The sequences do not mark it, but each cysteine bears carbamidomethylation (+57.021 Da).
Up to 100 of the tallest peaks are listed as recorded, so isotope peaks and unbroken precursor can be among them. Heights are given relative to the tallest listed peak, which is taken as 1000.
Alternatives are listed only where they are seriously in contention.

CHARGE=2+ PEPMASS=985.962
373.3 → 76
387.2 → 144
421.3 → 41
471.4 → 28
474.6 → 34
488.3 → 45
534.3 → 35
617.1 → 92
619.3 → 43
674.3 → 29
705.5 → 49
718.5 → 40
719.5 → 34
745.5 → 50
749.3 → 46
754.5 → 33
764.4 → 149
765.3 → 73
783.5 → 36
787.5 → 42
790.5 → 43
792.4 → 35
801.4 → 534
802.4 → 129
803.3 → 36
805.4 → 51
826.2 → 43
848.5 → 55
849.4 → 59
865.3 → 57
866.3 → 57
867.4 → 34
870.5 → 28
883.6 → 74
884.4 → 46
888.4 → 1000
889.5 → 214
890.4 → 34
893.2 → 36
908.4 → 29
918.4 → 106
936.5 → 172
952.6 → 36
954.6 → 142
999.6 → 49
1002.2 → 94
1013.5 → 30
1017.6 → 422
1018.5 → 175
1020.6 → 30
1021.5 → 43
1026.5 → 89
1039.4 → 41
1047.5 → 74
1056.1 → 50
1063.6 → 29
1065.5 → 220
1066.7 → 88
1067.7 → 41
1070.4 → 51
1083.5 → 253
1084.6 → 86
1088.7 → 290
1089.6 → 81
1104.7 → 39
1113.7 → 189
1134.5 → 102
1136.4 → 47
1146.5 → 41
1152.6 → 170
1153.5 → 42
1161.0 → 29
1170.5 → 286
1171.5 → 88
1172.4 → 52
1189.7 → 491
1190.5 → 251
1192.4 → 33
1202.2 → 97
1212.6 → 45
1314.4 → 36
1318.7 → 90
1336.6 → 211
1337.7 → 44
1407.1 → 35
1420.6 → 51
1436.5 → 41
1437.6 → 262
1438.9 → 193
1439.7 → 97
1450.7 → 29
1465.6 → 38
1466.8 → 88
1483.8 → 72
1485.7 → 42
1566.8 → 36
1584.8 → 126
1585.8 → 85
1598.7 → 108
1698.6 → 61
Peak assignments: 373.3 -> y3 | 488.3 -> y4 | 801.4 -> y7 | 888.4 -> y8 | 1017.6 -> y9 | 1088.7 -> y10 | 1189.7 -> y11 | 1336.6 -> y12 | 1437.6 -> y13 | 1584.8 -> y14 | 387.2 -> b3 | 534.3 -> b4 | 883.6 -> b7 | 954.6 -> b8 | 1083.5 -> b9 | 1170.5 -> b10 | 1483.8 -> b13 | 1598.7 -> b14 | 870.5 -> y8-H2O | 999.6 -> y9-H2O | 1318.7 -> y12-H2O | 1420.6 -> y13-NH3 | 1566.8 -> y14-H2O | 764.4 -> b6-H2O | 936.5 -> b8-H2O | 1065.5 -> b9-H2O | 1152.6 -> b10-H2O | 1465.6 -> b13-H2O | 754.5 -> a6 | 617.1 -> y5 or b5-H2O | 765.3 -> b6-H2O isotope | 802.4 -> y7 isotope | 889.5 -> y8 isotope | 1018.5 -> y9 isotope | 1066.7 -> b9-H2O isotope | 1084.6 -> b9 isotope | 1089.6 -> y10 isotope | 1153.5 -> b10-H2O isotope | 1171.5 -> b10 isotope | 1190.5 -> y11 isotope | 1337.7 -> y12 isotope | 1585.8 -> y14 isotope
Top hit: CLLFTFTAESPSEDPTR
How sure: 0.99
Modified residues: only the fixed ones | Elemental formula: C86H131N21O30S | Share of listed intensity explained: 69% | Cleavages seen: 10 of 16 | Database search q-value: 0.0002 | Observed mass: 1969.909 Da | Stretches of unproven order: C1-L3, P11-E13, P15-R17

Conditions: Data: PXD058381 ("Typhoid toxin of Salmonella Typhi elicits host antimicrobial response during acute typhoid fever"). The biological material was derived from Homo sapiens. Plasma proteomics of human participants challenged with wild-type toxigenic or toxin-negative Salmonella Typhi, compared with uninfected baseline samples. The study asks which host proteins are released in response to typhoid toxin during bacteraemia. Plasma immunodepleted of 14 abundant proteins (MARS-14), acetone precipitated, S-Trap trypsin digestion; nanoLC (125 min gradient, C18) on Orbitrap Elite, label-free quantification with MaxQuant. Recorded for this sample: material: blood plasma, immunodepleted of 14 abundant proteins. The protease here was trypsin. The measurements used LTQ Orbitrap Elite as the mass spectrometer and CID for fragmentation. MS2 resolution: low (0.5 m/z tolerance).